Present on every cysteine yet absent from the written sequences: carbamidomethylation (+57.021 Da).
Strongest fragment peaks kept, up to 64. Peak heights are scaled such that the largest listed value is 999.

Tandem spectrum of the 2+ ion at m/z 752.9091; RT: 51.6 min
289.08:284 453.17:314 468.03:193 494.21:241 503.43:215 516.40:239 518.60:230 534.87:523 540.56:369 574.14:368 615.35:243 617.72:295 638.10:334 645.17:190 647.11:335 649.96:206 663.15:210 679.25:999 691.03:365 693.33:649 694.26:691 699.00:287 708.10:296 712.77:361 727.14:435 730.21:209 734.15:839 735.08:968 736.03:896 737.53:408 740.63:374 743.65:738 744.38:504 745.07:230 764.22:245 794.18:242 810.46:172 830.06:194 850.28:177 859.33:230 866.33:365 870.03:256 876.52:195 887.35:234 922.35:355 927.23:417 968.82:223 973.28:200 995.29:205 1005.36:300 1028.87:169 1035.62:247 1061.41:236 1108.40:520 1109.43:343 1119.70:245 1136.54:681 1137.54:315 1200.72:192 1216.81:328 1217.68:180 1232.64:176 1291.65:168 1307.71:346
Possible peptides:
1. VVGITINEYQVNR, near certain
Share of listed intensity explained: 18% | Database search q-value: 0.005 | Measured neutral mass: 1503.804 Da | Residues the ladder does not order: V1-I4, N7-E8, Q10-V11, N12-R13
Marked peaks: y2 = 289.08, y4 = 516.40, y5 = 679.25, y7 = 922.35, y8 = 1035.62, y9 = 1136.54, y10-NH3 = 1232.64, precursor-H2O 2+ = 743.65, y9 isotope = 1137.54

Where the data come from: Proteins were subjected to digestion with trypsin. Fragmented by CID. Expect fragment mass errors of up to 0.5 m/z.